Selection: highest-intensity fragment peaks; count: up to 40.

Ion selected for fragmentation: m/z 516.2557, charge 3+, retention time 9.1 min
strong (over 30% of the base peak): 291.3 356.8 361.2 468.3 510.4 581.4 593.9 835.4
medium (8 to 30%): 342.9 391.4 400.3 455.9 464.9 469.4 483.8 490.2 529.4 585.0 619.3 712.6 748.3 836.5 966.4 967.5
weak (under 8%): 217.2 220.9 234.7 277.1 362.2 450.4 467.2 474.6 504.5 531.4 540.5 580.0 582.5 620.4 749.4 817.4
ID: [TMT6plex]-THLMSEEEWR (confident)
Formula: C64[13C]4H104N17[15N]O21S
Theoretical neutral mass: 1545.7449 Da
Cleavages seen: 7 of 9
Protein match: Cyclin-dependent kinases regulatory subunit 2 (CKS2, P33552)
Species: Homo sapiens
Ions assigned: 234.7 -> b2++ | 291.3 -> b3++ | 356.8 -> b4++ | 361.2 -> y2 | 362.2 -> y2 13C | 391.4 -> b5-H2O++ | 400.3 -> b5++ | 450.4 -> b2-H2O | 455.9 -> b6-H2O++ | 464.9 -> b6++ | 468.3 -> b2 | 469.4 -> b2 13C | 474.6 -> y7-H2O++ | 483.8 -> y7++ | 490.2 -> y3 | 510.4 -> precursor-H2O+++ | 529.4 -> b7++ | 531.4 -> y8-H2O++ | 540.5 -> y8++ | 581.4 -> b3 | 582.5 -> b3 13C | 585.0 -> b8-H2O++ | 593.9 -> b8++ | 619.3 -> y4 | 620.4 -> y4 13C | 748.3 -> y5 | 749.4 -> y5 13C | 817.4 -> y6-H2O | 835.4 -> y6 | 836.5 -> y6 13C | 966.4 -> y7 | 967.5 -> y7 13C

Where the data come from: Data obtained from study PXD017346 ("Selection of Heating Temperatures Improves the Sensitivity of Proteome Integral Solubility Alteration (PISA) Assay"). Organism of origin: Homo sapiens. Sample details: material: cell line lysate. Protease: trypsin. Run on Orbitrap Fusion, fragmented with CID. Fragment m/z values are accurate only to about 0.5.